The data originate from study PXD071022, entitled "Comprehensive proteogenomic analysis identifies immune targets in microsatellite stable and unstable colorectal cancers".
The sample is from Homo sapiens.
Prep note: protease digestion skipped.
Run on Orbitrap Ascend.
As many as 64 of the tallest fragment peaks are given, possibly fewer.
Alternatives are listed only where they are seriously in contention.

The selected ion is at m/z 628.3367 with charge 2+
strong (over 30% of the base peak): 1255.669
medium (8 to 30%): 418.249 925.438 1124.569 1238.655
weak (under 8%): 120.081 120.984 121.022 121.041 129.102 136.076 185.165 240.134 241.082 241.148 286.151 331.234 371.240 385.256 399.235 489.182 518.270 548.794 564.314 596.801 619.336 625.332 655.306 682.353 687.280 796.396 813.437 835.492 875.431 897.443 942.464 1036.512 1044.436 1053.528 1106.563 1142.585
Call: REIPEGNEKAL
Confidence: very high
Not ruled out: none in contention
Modified residues: none; Molecular formula: C53H90N16O19; Calculated monoisotopic mass: 1254.6568 Da; Explained intensity: 70%; Bonds covered: 8 of 10; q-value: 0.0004; Protein: Cathepsin K (CTSK, P43235); Location: 225-235; Organism: Homo sapiens; Precursor neutral mass: 1254.659 Da; Order taken from the database: R1-E2, P4-E5
Matched peaks:
- parent, 1255.669
- b10, 1124.569
- b8, 925.438
- b10-H2O, 1106.563
- b3, 399.235
- b7, 796.396
- parent-H2O++, 619.336
- b9, 1053.528
- a8, 897.443
- b5, 625.332
- b9-NH3, 1036.512
- a3, 371.240
- b2, 286.151
- b6, 682.353
- y3, 331.234
- internal-PEGNEK, 655.306